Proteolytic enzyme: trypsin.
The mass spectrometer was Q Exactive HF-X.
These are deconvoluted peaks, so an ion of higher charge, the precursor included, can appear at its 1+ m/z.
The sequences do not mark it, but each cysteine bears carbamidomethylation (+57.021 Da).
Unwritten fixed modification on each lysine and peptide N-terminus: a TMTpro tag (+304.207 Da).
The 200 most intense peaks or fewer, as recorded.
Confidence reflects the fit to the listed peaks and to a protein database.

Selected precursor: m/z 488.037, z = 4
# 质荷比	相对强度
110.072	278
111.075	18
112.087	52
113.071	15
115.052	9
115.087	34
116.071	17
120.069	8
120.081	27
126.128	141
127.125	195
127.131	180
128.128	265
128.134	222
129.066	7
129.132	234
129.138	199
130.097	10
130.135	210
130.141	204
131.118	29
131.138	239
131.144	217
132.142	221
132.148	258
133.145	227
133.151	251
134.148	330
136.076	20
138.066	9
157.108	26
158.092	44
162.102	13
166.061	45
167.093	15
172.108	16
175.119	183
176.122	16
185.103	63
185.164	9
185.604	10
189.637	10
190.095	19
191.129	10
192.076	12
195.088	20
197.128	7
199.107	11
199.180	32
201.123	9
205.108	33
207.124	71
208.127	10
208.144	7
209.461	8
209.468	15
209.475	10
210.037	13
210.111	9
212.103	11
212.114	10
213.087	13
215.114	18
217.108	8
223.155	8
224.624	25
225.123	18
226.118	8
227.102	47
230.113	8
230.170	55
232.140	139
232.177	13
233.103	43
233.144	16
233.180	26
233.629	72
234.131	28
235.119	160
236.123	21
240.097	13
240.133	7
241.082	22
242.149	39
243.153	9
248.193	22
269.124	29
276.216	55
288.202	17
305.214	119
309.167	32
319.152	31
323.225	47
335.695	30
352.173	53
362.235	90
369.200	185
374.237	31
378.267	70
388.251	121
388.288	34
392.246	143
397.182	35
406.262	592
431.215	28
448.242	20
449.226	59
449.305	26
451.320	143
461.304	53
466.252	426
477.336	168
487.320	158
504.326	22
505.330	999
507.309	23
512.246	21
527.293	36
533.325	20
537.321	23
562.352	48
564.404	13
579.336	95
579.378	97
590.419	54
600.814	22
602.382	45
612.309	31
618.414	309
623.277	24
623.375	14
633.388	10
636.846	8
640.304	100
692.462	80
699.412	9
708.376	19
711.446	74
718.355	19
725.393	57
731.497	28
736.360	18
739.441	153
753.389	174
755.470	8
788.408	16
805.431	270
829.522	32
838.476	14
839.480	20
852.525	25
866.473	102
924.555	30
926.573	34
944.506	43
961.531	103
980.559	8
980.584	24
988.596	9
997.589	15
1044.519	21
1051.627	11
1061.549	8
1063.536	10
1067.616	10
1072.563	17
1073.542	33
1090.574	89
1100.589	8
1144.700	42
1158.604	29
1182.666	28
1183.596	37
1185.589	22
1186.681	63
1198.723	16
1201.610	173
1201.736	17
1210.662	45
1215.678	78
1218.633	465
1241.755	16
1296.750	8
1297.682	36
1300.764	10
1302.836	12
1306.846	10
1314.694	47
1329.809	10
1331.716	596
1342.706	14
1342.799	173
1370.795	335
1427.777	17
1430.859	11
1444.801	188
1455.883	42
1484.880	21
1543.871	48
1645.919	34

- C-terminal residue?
  R = arginine.

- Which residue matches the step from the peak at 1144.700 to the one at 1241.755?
  The residue matching the gap of 97.055 is proline (P), residue mass 97.053.

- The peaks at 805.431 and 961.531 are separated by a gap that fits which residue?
  The spacing comes out at 156.100. That corresponds to arginine (R), residue mass 156.101.

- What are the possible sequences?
  TVIIQERPEIPHGR (99%)

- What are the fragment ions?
    110.07 imm H
  111.08 imm H iso1
  112.09 imm R-NH3
  126.13 tag reporter
  127.13 tag reporter
  127.13 tag reporter
  128.13 tag reporter
  128.13 tag reporter
  129.13 tag reporter
  129.14 tag reporter
  130.14 tag reporter
  130.14 tag reporter
  131.14 tag reporter
  131.14 tag reporter
  132.14 tag reporter
  132.15 tag reporter
  133.15 tag reporter
  133.15 tag reporter
  134.15 tag reporter
  157.11 y1-H2O
  158.09 y1-NH3
  167.09 int(HG-CO)
  175.12 y1
  176.12 y1 iso1
  185.10 y3^2
  185.60 y3^2 iso1
  195.09 int(HG)
  199.11 int(PE-CO)
  207.12 int(PH-CO)
  208.13 int(PH-CO) iso1
  215.11 y2-NH3
  227.10 int(PE)
  232.14 y2
  233.14 y2 iso1
  233.63 y4^2
  234.13 y4^2 iso1
  235.12 int(PH)
  236.12 int(PH) iso1
  242.15 int(IQ)
  243.15 int(IQ) iso1
  305.21 intact tag
  352.17 y3-NH3
  369.20 y3
  378.27 a1
  406.26 b1
  448.24 y4-H2O
  449.23 y4-NH3
  466.25 y4
  477.34 a2
  505.33 b2
  512.25 int(ERPE)
  527.29 int(IQER)
  579.34 y5
  590.42 a3
  600.81 y10-H2O^2
  618.41 b3
  708.38 y6
  731.50 b4
  788.41 y7-NH3
  805.43 y7
  944.51 y8-NH3
  961.53 y8
  988.60 b6
  1072.56 y9-H2O
  1073.54 y9-NH3
  1090.57 y9
  1144.70 b7
  1201.61 y10-NH3
  1218.63 y10
  1241.76 b8
  1314.69 y11-NH3
  1331.72 y11
  1342.80 a9
  1370.80 b9
  1427.78 y12-NH3
  1444.80 y12
  1543.87 y13

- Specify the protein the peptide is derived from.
  SAFB-like transcription modulator isoform X2 (SLTM, A0A9F2NAY0), residues 623 to 636.